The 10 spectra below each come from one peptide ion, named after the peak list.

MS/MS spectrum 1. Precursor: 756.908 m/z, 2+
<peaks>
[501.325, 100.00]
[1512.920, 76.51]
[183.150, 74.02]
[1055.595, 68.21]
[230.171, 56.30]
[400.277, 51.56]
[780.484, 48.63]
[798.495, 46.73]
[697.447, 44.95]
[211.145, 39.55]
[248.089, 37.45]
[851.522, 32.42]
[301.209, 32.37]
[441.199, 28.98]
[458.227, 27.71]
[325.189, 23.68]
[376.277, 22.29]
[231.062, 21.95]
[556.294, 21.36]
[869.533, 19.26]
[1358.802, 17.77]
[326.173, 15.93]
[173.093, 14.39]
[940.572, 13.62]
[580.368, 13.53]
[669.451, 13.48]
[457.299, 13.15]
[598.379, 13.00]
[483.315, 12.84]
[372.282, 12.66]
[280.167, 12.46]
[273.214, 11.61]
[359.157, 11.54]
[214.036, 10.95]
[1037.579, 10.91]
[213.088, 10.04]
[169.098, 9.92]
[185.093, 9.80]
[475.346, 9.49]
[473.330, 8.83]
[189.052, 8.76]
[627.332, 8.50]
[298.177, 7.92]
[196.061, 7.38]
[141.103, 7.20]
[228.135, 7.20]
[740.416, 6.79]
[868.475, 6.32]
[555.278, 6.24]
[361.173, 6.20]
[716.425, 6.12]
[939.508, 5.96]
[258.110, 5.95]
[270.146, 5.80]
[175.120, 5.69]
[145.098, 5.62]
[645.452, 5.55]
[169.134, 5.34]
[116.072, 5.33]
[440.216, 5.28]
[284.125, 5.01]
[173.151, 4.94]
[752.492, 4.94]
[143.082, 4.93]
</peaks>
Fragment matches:
248.09 → y2
361.17 → y3
458.23 → y4
301.21 → b1
400.28 → b2
501.33 → b3
598.38 → b4
697.45 → b5
798.50 → b6
869.53 → b7
940.57 → b8
1055.60 → b9
231.06 → y2-NH3
440.22 → y4-H2O
441.20 → y4-NH3
483.32 → b3-H2O
580.37 → b4-H2O
780.48 → b6-H2O
851.52 → b7-H2O
1037.58 → b9-H2O
273.21 → a1
372.28 → a2
473.33 → a3
669.45 → a5
143.08 → int AA
145.10 → int TA-CO
173.09 → int TA
183.15 → int PL-CO
185.09 → int DP-CO
211.15 → int PL
213.09 → int DP
228.14 → int LN
258.11 → int AAD
280.17 → int VTP-H2O
284.13 → int ADP
298.18 → int VTP
325.19 → int PLN
326.17 → int DPL
359.16 → int TAAD
555.28 → int PVTAAD
230.17 → tag ion
Possible sequences: {"[TMT6plex]-AVTPVTAADPLND": "confident, 99%"}

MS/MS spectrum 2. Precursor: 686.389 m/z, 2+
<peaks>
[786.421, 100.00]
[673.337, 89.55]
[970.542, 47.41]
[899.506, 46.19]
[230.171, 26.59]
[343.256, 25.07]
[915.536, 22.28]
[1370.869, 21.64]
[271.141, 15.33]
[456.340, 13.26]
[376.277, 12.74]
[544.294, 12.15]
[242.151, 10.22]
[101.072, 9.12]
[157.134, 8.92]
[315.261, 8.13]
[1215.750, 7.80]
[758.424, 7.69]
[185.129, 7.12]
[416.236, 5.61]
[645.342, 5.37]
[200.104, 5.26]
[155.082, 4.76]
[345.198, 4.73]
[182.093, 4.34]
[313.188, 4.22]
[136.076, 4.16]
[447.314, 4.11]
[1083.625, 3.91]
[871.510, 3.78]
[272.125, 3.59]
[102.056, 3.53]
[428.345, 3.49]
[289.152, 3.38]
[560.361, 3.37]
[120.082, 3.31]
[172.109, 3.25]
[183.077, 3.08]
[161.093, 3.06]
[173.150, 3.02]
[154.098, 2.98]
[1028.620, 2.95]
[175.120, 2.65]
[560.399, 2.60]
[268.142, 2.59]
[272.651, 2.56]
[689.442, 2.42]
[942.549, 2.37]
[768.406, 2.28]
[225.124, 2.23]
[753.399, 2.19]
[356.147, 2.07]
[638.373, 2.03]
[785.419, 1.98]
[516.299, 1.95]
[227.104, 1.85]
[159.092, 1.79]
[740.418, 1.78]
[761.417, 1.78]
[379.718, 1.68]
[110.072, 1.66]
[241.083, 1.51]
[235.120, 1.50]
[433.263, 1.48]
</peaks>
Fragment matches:
161.09 → y2
289.15 → y3
345.20 → b1
416.24 → b2
544.29 → b3
673.34 → b4
786.42 → b5
899.51 → b6
970.54 → b7
1083.63 → b8
271.14 → y3-H2O
272.13 → y3-NH3
768.41 → b5-H2O
516.30 → a3
645.34 → a4
758.42 → a5
871.51 → a6
942.55 → a7
157.13 → int LA-CO
172.11 → int AQ-CO
185.13 → int LA
200.10 → int AQ
242.15 → int IQ
313.19 → int AIQ
101.07 → imm(Q)
102.06 → imm(E)
230.17 → tag ion
Possible sequences: {"[TMT6plex]-DAQELLAIQAA": "confident, 99%"}

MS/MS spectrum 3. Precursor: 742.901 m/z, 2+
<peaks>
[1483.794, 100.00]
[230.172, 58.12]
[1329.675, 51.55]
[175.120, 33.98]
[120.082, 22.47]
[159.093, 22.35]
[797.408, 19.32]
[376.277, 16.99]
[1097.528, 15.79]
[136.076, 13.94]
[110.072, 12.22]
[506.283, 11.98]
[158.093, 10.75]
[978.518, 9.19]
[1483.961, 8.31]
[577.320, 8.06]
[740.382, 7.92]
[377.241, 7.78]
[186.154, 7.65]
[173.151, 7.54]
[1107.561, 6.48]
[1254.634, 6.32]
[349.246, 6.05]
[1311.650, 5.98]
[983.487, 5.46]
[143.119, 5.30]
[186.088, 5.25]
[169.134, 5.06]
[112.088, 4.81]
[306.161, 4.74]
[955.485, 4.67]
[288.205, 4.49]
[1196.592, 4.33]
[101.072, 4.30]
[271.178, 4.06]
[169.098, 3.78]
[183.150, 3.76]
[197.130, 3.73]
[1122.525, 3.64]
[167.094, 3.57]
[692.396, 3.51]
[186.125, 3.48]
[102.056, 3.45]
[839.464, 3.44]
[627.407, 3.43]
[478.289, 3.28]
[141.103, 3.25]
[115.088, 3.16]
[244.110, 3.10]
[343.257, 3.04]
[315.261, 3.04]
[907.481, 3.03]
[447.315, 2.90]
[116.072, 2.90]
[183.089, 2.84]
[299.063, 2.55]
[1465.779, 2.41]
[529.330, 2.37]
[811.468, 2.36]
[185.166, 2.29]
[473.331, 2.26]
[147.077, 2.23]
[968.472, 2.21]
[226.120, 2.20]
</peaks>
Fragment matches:
175.12 → y1
288.21 → y2
907.48 → y7
978.52 → y8
1107.56 → y9
377.24 → b1
506.28 → b2
577.32 → b3
740.38 → b4
797.41 → b5
983.49 → b6
1097.53 → b7
1196.59 → b8
158.09 → y1-NH3
271.18 → y2-NH3
349.25 → a1
478.29 → a2
955.49 → a6
1483.79 → p
102.06 → imm(E)
112.09 → imm(R-NH3)
120.08 → imm(F)
136.08 → imm(Y)
159.09 → imm(W)
230.17 → tag ion
Possible sequences: {"[TMT6plex]-FEAYGWNVIR as its M+1 isotope": "confident, 99%"}

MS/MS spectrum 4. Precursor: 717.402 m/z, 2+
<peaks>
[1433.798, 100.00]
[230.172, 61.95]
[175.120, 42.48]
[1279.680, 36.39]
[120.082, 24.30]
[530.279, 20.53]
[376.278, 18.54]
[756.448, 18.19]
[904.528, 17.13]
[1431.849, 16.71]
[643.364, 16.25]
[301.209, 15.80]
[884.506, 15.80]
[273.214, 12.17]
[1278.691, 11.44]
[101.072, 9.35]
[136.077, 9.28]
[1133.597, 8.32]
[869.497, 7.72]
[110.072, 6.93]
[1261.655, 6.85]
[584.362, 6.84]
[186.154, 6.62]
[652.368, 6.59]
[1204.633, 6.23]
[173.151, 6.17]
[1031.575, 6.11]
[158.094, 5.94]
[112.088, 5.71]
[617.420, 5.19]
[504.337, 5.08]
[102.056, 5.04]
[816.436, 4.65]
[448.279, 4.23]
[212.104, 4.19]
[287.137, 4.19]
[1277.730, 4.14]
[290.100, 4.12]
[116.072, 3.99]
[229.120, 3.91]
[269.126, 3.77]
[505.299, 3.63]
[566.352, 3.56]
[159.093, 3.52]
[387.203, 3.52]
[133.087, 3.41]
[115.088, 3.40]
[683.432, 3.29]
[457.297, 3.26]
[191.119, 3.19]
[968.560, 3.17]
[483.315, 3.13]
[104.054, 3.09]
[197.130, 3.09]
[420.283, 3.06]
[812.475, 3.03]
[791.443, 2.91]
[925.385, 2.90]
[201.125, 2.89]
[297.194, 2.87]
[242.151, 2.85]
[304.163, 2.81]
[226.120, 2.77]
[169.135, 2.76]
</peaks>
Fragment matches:
175.12 → y1
304.16 → y2
791.44 → y6
904.53 → y7
1133.60 → y10
301.21 → b1
530.28 → b4
643.36 → b5
756.45 → b6
884.51 → b7
1031.58 → b8
158.09 → y1-NH3
287.14 → y2-NH3
273.21 → a1
1433.80 → p
101.07 → imm(Q)
102.06 → imm(E)
112.09 → imm(R-NH3)
120.08 → imm(F)
230.17 → tag ion
Possible sequences: {"[TMT6plex]-AGGDLLQFVER": "confident, 99%"}

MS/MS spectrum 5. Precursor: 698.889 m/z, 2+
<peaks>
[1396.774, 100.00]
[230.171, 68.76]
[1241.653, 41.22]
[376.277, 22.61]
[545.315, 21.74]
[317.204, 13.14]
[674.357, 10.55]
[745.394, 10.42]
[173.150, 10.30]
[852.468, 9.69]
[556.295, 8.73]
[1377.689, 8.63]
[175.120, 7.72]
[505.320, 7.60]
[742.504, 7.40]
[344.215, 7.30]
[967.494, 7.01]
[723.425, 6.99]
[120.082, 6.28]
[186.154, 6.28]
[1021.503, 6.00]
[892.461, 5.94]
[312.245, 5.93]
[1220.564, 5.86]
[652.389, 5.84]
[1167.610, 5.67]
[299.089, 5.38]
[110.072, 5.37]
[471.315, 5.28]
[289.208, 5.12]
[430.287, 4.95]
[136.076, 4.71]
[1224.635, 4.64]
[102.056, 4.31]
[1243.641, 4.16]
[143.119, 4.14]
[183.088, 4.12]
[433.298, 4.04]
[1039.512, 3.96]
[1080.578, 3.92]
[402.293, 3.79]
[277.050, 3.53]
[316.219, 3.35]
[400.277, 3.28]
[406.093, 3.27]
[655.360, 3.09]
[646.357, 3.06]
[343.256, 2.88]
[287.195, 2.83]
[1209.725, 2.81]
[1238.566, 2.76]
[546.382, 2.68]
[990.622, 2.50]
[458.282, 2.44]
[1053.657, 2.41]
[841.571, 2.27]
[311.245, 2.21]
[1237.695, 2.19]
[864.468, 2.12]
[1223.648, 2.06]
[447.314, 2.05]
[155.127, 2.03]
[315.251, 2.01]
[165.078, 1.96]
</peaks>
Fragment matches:
376.28 → y1
505.32 → y2
652.39 → y3
723.43 → y4
852.47 → y5
967.49 → y6
1080.58 → y7
317.20 → b1
430.29 → b2
545.32 → b3
674.36 → b4
745.39 → b5
892.46 → b6
1021.50 → b7
289.21 → a1
402.29 → a2
864.47 → a6
1396.77 → p
102.06 → imm(E)
120.08 → imm(F)
230.17 → tag ion
Possible sequences: {"[TMT6plex]-SIDEAFEK[TMT6plex]": "confident, 99%"}

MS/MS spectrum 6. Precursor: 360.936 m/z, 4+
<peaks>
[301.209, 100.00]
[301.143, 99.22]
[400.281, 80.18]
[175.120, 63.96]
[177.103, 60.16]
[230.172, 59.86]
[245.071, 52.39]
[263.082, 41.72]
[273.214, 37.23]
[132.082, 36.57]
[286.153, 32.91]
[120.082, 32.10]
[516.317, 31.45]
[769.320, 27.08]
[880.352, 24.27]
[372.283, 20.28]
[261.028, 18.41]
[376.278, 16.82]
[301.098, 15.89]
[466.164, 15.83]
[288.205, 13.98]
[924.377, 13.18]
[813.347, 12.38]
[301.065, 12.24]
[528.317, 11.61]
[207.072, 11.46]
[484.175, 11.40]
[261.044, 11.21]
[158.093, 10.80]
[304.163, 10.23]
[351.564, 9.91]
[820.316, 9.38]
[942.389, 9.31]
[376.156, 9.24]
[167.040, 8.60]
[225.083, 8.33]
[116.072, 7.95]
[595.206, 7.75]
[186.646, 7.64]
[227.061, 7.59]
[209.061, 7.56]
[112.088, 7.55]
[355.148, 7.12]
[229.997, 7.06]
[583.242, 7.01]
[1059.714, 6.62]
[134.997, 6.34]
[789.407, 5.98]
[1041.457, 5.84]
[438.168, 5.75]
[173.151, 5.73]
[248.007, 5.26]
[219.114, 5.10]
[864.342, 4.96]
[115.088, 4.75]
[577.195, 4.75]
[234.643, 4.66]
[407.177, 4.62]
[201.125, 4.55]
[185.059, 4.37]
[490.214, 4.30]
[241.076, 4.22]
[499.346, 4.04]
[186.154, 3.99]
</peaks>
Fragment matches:
175.12 → y1
304.16 → y2
813.35 → y7
407.18 → y7++
942.39 → y8
1041.46 → y9
301.21 → b1
400.28 → b2
499.35 → b3
158.09 → y1-NH3
286.15 → y2-H2O
924.38 → y8-H2O
273.21 → a1
372.28 → a2
112.09 → imm(R-NH3)
230.17 → tag ion
Possible sequences: {"[TMT6plex]-AVVEATLGEER and a calcium ion in place of two protons (+37.947 Da), position not fixed by the fragments": "fairly confident, 90%"}

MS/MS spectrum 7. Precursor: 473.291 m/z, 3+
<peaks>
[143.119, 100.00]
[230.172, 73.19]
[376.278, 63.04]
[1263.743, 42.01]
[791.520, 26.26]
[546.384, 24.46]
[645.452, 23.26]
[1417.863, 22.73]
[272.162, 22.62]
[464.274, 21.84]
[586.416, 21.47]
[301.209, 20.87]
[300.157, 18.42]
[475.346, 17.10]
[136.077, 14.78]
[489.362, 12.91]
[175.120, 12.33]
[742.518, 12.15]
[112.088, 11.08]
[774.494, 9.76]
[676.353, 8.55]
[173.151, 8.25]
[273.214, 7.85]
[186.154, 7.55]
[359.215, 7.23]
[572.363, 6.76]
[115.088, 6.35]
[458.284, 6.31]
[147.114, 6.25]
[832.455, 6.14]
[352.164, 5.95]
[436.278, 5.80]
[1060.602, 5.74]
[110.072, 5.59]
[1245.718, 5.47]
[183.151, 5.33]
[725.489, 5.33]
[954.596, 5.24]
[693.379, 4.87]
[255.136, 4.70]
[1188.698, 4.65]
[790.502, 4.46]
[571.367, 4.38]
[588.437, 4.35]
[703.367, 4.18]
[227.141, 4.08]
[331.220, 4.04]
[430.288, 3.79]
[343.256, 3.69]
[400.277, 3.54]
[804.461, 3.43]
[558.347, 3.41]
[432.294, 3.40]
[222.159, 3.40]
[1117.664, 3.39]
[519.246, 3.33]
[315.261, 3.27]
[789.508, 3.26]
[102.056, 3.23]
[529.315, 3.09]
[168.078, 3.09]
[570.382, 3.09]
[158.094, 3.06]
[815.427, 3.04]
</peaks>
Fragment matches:
376.28 → y1
489.36 → y2
586.42 → y3
742.52 → y4
954.60 → y6
1117.66 → y7
301.21 → b1
464.27 → b2
676.35 → b4
832.46 → b5
725.49 → y4-NH3
815.43 → b5-NH3
273.21 → a1
436.28 → a2
804.46 → a5
1417.86 → p
112.09 → imm(R-NH3)
136.08 → imm(Y)
230.17 → tag ion
Possible sequences: {"[TMT6plex]-AYPDRPIK[TMT6plex]": "confident, 99%"}

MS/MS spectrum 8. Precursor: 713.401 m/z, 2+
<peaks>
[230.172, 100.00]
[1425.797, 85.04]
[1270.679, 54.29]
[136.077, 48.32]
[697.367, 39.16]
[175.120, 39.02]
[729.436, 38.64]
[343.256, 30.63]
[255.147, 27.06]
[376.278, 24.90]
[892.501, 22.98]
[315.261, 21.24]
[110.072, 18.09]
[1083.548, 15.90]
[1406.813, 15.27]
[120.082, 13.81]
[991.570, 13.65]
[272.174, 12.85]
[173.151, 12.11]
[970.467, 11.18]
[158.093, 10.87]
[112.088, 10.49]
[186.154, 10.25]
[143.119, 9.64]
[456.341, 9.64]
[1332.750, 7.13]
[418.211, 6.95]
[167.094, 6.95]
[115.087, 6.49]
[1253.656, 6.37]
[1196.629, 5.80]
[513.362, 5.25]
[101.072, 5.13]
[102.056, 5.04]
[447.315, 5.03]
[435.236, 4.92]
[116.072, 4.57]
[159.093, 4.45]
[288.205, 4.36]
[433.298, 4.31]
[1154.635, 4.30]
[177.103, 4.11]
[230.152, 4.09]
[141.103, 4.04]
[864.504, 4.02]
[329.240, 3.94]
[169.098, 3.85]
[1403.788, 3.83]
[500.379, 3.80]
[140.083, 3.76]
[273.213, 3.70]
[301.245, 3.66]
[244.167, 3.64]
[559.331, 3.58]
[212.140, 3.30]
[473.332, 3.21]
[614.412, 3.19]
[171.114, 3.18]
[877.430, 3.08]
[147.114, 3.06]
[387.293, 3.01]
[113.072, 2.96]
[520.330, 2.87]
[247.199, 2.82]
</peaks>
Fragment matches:
175.12 → y1
272.17 → y2
435.24 → y3
697.37 → y5
970.47 → y8
1083.55 → y9
343.26 → b1
456.34 → b2
513.36 → b3
614.41 → b4
729.44 → b5
892.50 → b6
991.57 → b7
1154.64 → b8
158.09 → y1-NH3
255.15 → y2-NH3
418.21 → y3-NH3
315.26 → a1
864.50 → a6
1425.80 → p
143.12 → int LG-CO
171.11 → int LG
112.09 → imm(R-NH3)
136.08 → imm(Y)
230.17 → tag ion
Possible sequences: {"[TMT6plex]-LLGTDYVYPR": "confident, 99%"}

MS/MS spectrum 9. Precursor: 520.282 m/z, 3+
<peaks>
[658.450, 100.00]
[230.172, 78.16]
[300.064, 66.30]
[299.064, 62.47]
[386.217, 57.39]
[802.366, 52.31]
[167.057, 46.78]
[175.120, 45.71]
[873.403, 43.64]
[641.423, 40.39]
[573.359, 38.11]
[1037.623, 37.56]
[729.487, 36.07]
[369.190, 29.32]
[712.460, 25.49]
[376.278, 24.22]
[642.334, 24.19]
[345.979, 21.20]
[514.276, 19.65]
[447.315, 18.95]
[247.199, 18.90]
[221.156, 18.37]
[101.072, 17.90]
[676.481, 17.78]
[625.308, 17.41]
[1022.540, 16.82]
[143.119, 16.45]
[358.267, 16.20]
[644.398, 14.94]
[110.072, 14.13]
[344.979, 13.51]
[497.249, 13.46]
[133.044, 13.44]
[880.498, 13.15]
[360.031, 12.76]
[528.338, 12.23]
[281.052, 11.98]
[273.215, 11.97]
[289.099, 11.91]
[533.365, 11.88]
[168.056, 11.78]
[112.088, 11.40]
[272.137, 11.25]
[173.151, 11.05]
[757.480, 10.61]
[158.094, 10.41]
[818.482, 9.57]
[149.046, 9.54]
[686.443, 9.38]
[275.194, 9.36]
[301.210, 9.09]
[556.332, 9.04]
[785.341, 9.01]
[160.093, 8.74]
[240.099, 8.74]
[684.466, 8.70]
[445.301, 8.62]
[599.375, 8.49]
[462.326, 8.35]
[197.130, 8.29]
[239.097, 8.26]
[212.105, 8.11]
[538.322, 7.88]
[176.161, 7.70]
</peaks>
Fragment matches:
175.12 → y1
386.22 → y3
514.28 → y4
642.33 → y5
802.37 → y6
873.40 → y7
358.27 → b1
445.30 → b2
573.36 → b3
686.44 → b4
757.48 → b5
158.09 → y1-NH3
272.14 → y2-NH3
369.19 → y3-NH3
497.25 → y4-NH3
625.31 → y5-NH3
785.34 → y6-NH3
556.33 → b3-NH3
658.45 → a4
729.49 → a5
101.07 → imm(Q)
112.09 → imm(R-NH3)
133.04 → imm(C(cam))
230.17 → tag ion
Possible sequences: {"[TMT6plex]-KSQIAC[Carbamidomethyl]QQPNR": "fairly confident, 90%", "K[TMT6plex]SQIAC[Carbamidomethyl]QQPNR": "doubtful, 10%"}
The peaks do not settle the modification site.

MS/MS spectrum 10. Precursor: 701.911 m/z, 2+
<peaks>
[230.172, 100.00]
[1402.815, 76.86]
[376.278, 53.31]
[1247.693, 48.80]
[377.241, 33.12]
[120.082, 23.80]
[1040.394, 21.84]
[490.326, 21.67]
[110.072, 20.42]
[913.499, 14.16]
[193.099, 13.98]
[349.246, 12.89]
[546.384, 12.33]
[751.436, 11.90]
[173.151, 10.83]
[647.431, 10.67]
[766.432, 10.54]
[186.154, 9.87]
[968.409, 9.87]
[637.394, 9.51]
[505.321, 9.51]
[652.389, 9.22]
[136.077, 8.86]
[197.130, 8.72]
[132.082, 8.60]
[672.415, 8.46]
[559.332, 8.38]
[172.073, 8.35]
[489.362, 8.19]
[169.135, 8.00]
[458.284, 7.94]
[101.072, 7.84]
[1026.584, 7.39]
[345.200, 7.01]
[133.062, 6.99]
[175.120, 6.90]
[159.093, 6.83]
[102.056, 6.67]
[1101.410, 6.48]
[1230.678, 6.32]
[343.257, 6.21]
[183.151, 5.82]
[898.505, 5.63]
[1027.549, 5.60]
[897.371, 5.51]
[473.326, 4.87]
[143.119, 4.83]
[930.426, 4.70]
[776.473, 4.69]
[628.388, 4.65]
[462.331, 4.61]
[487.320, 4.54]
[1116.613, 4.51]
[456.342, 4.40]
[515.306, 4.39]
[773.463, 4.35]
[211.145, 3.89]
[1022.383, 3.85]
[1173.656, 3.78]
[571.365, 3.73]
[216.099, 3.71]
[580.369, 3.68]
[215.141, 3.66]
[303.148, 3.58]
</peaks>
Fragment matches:
376.28 → y1
505.32 → y2
652.39 → y3
766.43 → y4
913.50 → y5
1026.58 → y6
377.24 → b1
490.33 → b2
637.39 → b3
751.44 → b4
898.51 → b5
1027.55 → b6
349.25 → a1
462.33 → a2
1402.82 → p
102.06 → imm(E)
120.08 → imm(F)
230.17 → tag ion
Possible sequences: {"[TMT6plex]-FLFNFEK[TMT6plex]": "confident, 99%"}

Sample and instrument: Origin (species): Cupriavidus necator H16. Digestion was done with trypsin. Instrument for these spectra: Q Exactive. Fragments with a clear isotope pattern were recalculated as singly charged ions.